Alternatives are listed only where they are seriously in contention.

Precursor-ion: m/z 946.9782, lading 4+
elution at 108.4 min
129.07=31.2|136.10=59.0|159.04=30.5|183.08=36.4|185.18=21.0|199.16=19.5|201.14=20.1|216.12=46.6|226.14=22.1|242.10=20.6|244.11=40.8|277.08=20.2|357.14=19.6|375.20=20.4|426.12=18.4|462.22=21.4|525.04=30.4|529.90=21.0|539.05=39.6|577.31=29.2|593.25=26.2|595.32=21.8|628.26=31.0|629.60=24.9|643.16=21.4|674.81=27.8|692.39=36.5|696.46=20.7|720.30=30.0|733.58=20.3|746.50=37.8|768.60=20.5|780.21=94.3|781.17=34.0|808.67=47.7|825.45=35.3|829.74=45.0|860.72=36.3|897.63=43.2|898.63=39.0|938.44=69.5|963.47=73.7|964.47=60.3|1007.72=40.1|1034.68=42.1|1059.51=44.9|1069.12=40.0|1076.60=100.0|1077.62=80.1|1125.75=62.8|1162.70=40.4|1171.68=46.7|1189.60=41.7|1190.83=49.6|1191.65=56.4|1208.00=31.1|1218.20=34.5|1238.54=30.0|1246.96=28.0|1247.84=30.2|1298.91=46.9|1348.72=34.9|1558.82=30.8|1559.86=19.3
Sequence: ENLSKDLYLISQMDSDQFVPIWTVANMEEIKK (90%)
Precursor mass error: +2.6 ppm | Intensity explained: 41% | Bonds covered: 8 of 31 | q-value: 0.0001 | Protein match: La-related protein 4 (Larp4, Q8BWW4) | Taxon: Mus musculus | Measured neutral mass: 3783.884 Da | Residues whose order the peaks leave open: E1-N2, S4-Y8, S11-M13, D14-V19, P20-I21, W22-K32
Assignments: [(129.07, "y1-H2O"), (136.10, "imm. Y"), (159.04, "imm. W"), (216.12, "a2"), (226.14, "b2-H2O"), (244.11, "b2"), (357.14, "b3"), (426.12, "b4-H2O"), (529.90, "b9-H2O^2"), (539.05, "b9^2"), (595.32, "b10^2"), (674.81, "y11^2"), (768.60, "b13^2"), (963.47, "b8"), (1076.60, "b9"), (1077.62, "b9+i"), (1125.75, "y19^2"), (1162.70, "y10 or b20^2"), (1171.68, "b10-H2O"), (1189.60, "b10"), (1298.91, "y22^2"), (1348.72, "y11"), (1558.82, "y13"), (1559.86, "y13+i")]

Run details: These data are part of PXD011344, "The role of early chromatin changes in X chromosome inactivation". Species sampled: Mus musculus. The sample: strain: TX1072 female embryonic stem cell line or derived clone; material: embryonic stem cell nuclear extract; extract: anti-FLAG immunoprecipitation, on-bead digest. The peptides come from proteins digested with trypsin. Instrument: Orbitrap Fusion, HCD. Fragment tolerance: 0.5 m/z.